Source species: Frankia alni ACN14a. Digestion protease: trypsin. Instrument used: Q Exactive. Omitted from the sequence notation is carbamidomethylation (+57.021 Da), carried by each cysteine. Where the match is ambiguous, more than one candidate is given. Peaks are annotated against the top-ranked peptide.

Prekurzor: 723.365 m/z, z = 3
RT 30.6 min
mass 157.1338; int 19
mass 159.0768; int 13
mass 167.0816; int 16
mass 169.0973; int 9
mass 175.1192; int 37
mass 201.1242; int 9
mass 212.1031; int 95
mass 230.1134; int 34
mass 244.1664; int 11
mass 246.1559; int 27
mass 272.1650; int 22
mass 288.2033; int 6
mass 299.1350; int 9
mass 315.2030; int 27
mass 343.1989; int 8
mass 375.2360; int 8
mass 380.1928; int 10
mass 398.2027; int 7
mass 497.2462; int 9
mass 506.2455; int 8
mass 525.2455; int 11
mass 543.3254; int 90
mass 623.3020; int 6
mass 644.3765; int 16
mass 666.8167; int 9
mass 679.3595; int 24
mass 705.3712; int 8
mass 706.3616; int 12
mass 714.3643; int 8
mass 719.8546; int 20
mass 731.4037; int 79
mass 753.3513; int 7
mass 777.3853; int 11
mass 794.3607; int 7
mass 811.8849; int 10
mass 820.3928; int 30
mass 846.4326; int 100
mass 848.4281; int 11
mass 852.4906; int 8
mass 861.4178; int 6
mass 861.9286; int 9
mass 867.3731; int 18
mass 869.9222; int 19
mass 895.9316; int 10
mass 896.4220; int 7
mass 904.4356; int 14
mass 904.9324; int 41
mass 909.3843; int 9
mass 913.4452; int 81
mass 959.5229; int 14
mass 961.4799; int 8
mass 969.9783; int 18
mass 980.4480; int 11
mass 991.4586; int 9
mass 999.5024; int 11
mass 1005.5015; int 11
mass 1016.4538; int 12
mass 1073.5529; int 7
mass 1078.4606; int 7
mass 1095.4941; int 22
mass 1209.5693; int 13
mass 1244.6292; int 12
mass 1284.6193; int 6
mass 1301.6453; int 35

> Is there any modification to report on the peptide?
No, nothing to report.

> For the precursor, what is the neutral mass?
2167.073 Da [(m/z − 1.00728) × 3].

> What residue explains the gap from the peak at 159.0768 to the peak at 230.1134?
Gap of 71.0366 observed, consistent with residue mass 71.0371 for alanine (A).

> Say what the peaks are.
846.4326  y8+
212.1031  b3-H2O+
543.3254  y5+
913.4452  y18++
731.4037  y7+
904.9324  y18-NH3++
175.1192  y1+
1301.6453  y13+
230.1134  b3+
820.3928  y16++
315.2030  a4+
272.1650  y5++
719.8546  y14++
869.9222  y17++
969.9783  y19++
644.3765  y6+
904.4356  y18-H2O++
959.5229  y9+
159.0768  b2+
1209.5693  b13+
1244.6292  y12+
1005.5015  y20++
811.8849  y16-NH3++
201.1242  internal IS
169.0973  internal PA
375.2360  y3+
961.4799  y19-NH3++
343.1989  b4+
1073.5529  y10+
1284.6193  y13-NH3+
288.2033  y2+
861.4178  y17-NH3++

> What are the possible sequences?
ASAISVSNHGGNNLDSTPASIR
ID confidence: near certain